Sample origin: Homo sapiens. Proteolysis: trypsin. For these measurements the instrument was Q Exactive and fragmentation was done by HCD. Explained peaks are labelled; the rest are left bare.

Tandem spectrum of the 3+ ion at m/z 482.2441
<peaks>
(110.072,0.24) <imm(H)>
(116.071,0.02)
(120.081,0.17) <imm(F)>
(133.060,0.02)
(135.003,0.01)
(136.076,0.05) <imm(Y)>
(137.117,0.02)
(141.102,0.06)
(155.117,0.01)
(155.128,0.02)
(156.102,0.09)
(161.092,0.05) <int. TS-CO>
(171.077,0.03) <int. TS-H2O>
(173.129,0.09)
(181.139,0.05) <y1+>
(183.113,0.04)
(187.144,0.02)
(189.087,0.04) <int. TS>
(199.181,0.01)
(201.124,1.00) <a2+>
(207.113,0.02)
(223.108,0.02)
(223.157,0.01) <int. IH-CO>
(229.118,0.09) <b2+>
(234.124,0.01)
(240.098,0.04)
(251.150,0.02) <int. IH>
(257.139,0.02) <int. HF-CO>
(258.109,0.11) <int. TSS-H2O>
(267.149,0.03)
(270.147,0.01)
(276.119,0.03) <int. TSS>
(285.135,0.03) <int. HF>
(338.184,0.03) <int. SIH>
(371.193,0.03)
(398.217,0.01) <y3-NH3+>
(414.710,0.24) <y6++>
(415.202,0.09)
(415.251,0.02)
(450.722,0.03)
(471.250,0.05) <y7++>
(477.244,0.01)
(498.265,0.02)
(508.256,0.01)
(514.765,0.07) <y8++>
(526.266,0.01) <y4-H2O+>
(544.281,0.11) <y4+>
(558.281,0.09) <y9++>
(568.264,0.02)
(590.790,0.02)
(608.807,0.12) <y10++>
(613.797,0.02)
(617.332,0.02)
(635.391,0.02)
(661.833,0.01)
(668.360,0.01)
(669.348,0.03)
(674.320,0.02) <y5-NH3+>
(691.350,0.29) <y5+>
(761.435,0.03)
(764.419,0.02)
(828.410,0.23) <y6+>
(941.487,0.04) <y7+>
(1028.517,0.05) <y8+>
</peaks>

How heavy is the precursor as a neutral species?
1443.710 Da, found by subtracting 1.00728 from the m/z and multiplying the difference by 3.

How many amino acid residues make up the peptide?
12 residues long.

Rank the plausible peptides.
DITSSIHFEAYR[Label:13C(6)] (confident, 99%)

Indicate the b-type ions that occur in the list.
b2.

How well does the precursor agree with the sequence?
The expected m/z is 482.2436, making the error +1.0 ppm.

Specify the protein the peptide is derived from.
Septin-9 (SEPTIN9, Q9UHD8), residues 550 to 561.

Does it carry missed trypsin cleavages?
No, none.